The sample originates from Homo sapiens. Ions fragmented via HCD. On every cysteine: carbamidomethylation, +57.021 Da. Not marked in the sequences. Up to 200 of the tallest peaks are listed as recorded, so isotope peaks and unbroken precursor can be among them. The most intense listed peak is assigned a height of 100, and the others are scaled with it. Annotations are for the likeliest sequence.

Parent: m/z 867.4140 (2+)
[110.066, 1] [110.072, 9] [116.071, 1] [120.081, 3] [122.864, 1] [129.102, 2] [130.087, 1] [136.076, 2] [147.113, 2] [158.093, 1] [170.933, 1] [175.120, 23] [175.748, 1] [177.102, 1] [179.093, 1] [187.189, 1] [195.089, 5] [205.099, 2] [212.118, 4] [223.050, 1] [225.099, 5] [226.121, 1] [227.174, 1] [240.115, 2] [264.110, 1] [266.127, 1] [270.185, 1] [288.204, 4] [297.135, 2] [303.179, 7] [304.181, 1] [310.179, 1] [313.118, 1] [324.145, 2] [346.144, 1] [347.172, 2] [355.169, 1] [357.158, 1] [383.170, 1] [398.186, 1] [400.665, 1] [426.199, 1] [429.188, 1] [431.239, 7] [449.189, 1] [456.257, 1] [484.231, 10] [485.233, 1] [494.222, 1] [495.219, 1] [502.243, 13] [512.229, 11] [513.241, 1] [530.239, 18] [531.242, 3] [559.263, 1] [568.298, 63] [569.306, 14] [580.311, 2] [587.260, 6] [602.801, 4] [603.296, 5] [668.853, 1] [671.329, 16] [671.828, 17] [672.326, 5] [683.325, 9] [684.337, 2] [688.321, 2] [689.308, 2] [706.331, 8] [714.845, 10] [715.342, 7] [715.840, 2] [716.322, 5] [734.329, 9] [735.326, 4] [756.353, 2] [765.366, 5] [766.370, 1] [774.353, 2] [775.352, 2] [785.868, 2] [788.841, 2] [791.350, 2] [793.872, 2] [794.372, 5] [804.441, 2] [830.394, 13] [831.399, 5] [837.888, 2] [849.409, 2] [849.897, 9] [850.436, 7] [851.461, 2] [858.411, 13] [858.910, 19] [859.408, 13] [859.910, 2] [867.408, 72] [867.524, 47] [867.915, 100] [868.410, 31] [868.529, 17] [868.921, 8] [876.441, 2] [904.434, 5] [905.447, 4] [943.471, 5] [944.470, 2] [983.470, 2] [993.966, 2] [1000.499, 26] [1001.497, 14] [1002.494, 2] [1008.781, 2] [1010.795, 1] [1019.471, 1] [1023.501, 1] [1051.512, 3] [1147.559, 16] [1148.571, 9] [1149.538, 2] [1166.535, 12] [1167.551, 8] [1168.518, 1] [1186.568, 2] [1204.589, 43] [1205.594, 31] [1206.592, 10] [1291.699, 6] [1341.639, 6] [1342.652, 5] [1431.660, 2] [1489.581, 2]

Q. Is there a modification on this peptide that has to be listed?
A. Modifications to report: none.

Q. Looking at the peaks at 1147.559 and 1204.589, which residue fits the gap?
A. Subtraction gives 57.030, which matches the residue mass of glycine (G) (57.021).

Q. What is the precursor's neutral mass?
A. Applying (m/z − 1.00728) × 2 yields 1732.813 Da.

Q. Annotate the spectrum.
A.
175.120  y1 +R
303.179  y2 +Q
431.239  y3 +Q
568.298  y4 +H
683.325  y5 +D
830.394  y6 +F
943.471  y7 +L
1000.499  y8 +G
1147.559  y9 +F
1204.589  y10 +G
602.801  y10 2+
1341.639  y11 +H
671.329  y11 2+
714.845  y12 2+ +S
765.366  y13 2+ +T
793.872  y14 2+ +G
205.099  b2 +FG
530.239  b5 +TSH
587.260  b6 +G
734.329  b7 +F
791.350  b8 +G
904.434  b9 +L
1051.512  b10 +F
1166.535  b11 +D
1431.660  b13 +HQ
716.322  b13 2+
158.093  y1-NH3
983.470  y8-NH3
1186.568  y10-H2O
706.331  y12-NH3 2+
756.353  y13-H2O 2+
512.229  b5-H2O
177.102  a2
502.243  a5
559.263  a6
876.441  a9
858.411  precursor-H2O 2+
858.910  precursor-NH3 2+
195.089  int HG
225.099  int SH
266.127  int HQ
383.170  int GTSH
429.188  int SHGF
110.072  immonium H
120.081  immonium F
304.181  y2 isotope
531.242  b5 isotope
569.306  y4 isotope
671.828  y11 2+ isotope
672.326  y11 2+ 2nd isotope
715.342  y12 2+ isotope
715.840  y12 2+ 2nd isotope
735.326  b7 isotope
831.399  y6 isotope
859.408  precursor-NH3 2+ isotope
859.910  precursor-NH3 2+ 2nd isotope
944.470  y7 isotope
1001.497  y8 isotope
1002.494  y8 2nd isotope
1148.571  y9 isotope
1205.594  y10 isotope
1206.592  y10 2nd isotope
1342.652  y11 isotope

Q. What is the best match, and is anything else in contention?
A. FGTSHGFGLFDHQQR (almost certain, 99%)

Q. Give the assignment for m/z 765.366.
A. m/z 765.366 is y13 2+: the last 13 residues (TSHGFGLFDHQQR), charge 2+.

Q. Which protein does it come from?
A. LLGL scribble cell polarity complex component 2 (LLGL2, Q6P1M3), residues 605 to 619.

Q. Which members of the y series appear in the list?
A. y1, y2, y3, y4, y5, y6, y7, y8, y9, y10, y11, y12, y13 and y14.